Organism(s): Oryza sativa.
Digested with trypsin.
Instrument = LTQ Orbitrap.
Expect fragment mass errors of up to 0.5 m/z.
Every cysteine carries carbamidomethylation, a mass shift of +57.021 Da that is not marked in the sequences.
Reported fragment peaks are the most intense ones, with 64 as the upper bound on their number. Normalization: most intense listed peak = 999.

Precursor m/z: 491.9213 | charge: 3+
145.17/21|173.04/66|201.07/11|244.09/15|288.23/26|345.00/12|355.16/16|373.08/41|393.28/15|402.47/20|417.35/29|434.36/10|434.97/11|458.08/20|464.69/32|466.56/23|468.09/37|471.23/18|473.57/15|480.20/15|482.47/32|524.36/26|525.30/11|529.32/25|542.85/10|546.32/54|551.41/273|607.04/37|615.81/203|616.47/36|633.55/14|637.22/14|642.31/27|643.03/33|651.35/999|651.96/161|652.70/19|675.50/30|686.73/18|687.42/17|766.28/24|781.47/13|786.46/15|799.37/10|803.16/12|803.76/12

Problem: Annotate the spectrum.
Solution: a2 (145.17), b2 (173.04), y2 (288.23), b4 (373.08), y6 2+ (402.47), y3 (417.35), b9 2+ (464.69), y7 2+ (466.56), y4 (546.32), y9 2+ (551.41), y10 2+ (615.81), y11 2+ (651.35), y5 (675.50)

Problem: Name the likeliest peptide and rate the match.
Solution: TAAEIGKQEEELR, probability 99%

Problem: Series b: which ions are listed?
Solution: b2, b4 and b9.

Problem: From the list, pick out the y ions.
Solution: y2, y3, y4, y5, y6, y7, y9, y10 and y11.

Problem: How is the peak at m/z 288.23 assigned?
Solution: m/z 288.23, ion y2, the last 2 residues (LR), charge 1+.